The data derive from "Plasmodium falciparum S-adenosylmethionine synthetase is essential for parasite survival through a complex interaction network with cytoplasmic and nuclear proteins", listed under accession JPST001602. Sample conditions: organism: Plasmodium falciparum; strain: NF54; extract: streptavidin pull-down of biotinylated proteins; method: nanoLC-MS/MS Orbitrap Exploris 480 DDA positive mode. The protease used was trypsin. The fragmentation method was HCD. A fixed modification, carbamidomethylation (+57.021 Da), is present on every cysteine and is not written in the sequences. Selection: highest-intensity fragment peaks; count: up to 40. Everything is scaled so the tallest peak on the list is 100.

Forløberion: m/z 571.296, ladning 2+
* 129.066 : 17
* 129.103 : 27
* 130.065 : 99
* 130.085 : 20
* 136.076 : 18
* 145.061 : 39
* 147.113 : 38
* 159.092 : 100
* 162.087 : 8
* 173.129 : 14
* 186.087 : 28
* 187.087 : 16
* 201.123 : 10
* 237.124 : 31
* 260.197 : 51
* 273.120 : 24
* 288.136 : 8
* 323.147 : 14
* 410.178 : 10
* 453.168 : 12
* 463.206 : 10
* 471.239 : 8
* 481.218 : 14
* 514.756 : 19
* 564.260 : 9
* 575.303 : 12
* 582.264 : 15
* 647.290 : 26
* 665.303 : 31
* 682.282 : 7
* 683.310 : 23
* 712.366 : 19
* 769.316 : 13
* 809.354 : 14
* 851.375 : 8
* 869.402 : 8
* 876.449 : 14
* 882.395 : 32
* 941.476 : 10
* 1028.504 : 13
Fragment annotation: 147.113 y(1) | 260.197 y(2) | 575.303 y(5) | 712.366 y(6) | 941.476 y(8) | 471.239 y(8)^2 | 1028.504 y(9) | 514.756 y(9)^2 | 201.123 b(2) | 882.395 b(8) | 129.103 y(1)-H2O | 130.085 y(1)-NH3 | 173.129 a(2)
Interpretation: ISTQHAEDIK
How sure: 99%
Modifications: none
Calculated mass: 1140.5775 Da
Bonds covered: 6 of 9
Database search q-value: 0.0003
Precursor neutral mass: 1140.577 Da
Termini: one end was not made by the enzyme